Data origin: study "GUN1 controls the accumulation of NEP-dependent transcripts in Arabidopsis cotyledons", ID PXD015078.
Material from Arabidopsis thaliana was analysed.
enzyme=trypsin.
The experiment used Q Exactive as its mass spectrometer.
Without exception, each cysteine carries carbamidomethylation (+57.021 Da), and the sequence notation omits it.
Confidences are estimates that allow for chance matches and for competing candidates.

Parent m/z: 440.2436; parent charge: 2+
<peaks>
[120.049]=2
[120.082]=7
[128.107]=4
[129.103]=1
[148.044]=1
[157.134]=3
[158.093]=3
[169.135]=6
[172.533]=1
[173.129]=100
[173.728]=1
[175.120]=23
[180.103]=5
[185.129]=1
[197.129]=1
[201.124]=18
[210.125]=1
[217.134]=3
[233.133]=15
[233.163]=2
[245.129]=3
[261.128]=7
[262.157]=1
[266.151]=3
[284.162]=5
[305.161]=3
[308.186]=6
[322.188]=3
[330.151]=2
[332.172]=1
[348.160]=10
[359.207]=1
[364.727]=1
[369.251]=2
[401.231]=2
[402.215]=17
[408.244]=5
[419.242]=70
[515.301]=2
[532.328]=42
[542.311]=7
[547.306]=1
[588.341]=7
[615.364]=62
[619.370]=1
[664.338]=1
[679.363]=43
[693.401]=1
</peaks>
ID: SLM[+15.9949]IPFR, near certain, 99%
Elemental formula: C40H66N10O10S
Intensity explained: 87%
Bond coverage: 5 of 6
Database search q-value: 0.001
Neutral mass: 878.473 Da
Order not fixed by the main ion series: S1-L2
Assignments: 173.129 -> a2, 419.242 -> y3, 615.364 -> y5-CH4SO, 679.363 -> y5, 532.328 -> y4, 175.120 -> y1, 201.124 -> b2, 402.215 -> y3-NH3, 233.133 -> int. LM[+15.9949]-CO, 348.160 -> b3, 120.082 -> imm(F), 261.128 -> int. LM[+15.9949], 408.244 -> p-CH4SO 2+, 284.162 -> b3-CH4SO, 217.134 -> int. PF-CO, 322.188 -> y2, 158.093 -> y1-NH3, 245.129 -> int. PF, 305.161 -> y2-NH3, 401.231 -> y3-H2O, 330.151 -> b3-H2O, 515.301 -> y4-NH3